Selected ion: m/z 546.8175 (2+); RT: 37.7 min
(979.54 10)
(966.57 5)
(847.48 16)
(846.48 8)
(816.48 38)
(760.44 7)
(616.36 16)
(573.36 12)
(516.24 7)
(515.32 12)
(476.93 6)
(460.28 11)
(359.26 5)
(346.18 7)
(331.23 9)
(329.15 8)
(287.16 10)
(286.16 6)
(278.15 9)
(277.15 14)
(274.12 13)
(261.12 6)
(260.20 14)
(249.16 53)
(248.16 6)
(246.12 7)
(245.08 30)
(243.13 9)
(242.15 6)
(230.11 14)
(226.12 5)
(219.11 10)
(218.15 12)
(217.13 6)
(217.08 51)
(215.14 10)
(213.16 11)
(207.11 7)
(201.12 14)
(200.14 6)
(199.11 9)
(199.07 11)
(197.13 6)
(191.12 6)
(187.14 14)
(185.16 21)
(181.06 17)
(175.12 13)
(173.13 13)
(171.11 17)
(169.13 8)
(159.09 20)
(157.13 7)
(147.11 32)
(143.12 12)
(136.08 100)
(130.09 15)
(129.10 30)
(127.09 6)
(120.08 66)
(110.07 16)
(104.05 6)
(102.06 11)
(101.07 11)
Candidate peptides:
1) IYSLAGEVLK, 0.99
Mods: none | Molecular formula: C51H85N11O15
Ion assignments: 136.08 -> Imm-Y, 249.16 -> a2, 816.48 -> y8, 147.11 -> y1, 129.10 -> y1-H2O, 616.36 -> y6, 130.09 -> y1-NH3, 260.20 -> y2, 277.15 -> b2, 102.06 -> Imm-E, 979.54 -> y9, 346.18 -> b3-H2O, 242.15 -> internal LAG, 359.26 -> y3

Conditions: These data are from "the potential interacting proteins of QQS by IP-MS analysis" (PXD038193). Source species: Arabidopsis thaliana. Conditions of this sample: material: anthers; time: flower stage 12-15; genotype: QQS overexpression (35S:QQS-GFP); extract: anti-GFP immunoprecipitation. Digestion enzyme: trypsin. Spectra were acquired by HCD fragmentation; the instrument was LTQ.